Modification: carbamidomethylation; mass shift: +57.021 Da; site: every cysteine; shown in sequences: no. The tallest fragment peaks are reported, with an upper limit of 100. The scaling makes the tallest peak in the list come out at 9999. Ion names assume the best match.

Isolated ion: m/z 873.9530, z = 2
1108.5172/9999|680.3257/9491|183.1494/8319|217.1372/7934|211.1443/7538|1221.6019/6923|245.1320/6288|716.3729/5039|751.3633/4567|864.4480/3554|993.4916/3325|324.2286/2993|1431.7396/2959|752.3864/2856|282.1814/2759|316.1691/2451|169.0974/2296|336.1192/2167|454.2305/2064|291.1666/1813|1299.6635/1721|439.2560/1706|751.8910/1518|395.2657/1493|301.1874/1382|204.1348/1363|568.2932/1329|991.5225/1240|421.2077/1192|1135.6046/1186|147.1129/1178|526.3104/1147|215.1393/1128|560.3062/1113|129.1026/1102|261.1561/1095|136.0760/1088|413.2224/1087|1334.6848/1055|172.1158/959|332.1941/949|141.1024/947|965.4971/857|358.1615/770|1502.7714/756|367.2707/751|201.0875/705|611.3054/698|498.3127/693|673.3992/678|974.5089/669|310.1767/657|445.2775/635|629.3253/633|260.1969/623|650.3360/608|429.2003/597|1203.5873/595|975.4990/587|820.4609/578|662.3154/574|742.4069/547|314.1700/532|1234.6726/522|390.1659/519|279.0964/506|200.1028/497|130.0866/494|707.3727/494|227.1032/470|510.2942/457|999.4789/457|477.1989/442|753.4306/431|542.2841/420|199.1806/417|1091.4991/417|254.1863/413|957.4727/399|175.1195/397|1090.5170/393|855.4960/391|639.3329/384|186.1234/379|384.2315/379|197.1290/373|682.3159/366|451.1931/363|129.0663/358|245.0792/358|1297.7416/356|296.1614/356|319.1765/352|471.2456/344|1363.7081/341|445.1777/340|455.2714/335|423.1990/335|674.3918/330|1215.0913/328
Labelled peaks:
147.1129 y1 +K
204.1348 y2 +G
291.1666 y3 +S
454.2305 y4 +Y
680.3257 y6 +PE
751.3633 y7 +A
864.4480 y8 +I
993.4916 y9 +E
1108.5172 y10 +D
1221.6019 y11 +L
611.3054 y11++
1334.6848 y12 +I
1431.7396 y13 +P
716.3729 y13++
1502.7714 y14 +A
751.8910 y14++
245.1320 b2 +MI
316.1691 b3 +A
413.2224 b4 +P
526.3104 b5 +I
129.1026 y1-H2O
130.0866 y1-NH3
186.1234 y2-H2O
662.3154 y6-H2O
1091.4991 y10-NH3
1203.5873 y11-H2O
707.3727 y13-H2O++
217.1372 a2
498.3127 a5
141.1024 int(AP-CO)
169.0974 int(AP)
183.1494 int(PI-CO)
211.1443 int(PI)
227.1032 int(PE)
245.0792 int(DE)
282.1814 int(IAP)
296.1614 int(EIA-H2O)
314.1700 int(EIA)
324.2286 int(PIL)
358.1615 int(LDE)
390.1659 int(PEY)
395.2657 int(IAPI)
429.2003 int(DEIA)
439.2560 int(PILD)
471.2456 int(ILDE)
477.1989 int(PEYS)
568.2932 int(PILDE)
136.0760 immonium Y
Peptide call: MIAPILDEIAPEYSGK
Reliability: 99%
Mods: none; Chemical formula: C79H127N17O25S; Theoretical neutral mass: 1745.8910 Da; Explained intensity: 76%; From protein: Thioredoxin (trxA, A0A6L9JMT3); Precursor neutral mass: 1745.891 Da
Further peaks fit a co-eluting peptide: YNGLPSMEILGEAAPGK, 2+, precursor 873.94. Ions: y3 301.1874, y7 629.3253, y8 742.4069, y9 855.4960, y13 1299.6635

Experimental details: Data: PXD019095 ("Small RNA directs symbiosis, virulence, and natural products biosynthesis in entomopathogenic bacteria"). Source organism: Photorhabdus laumondii. Cell pellets lysed in deoxycholate buffer, reduced with TCEP, alkylated with chloroacetamide, trypsin digested, desalted on C18 spin columns; nanoLC C18 30 min gradient on Q Exactive Plus, label-free quantification. Proteins were subjected to digestion with trypsin.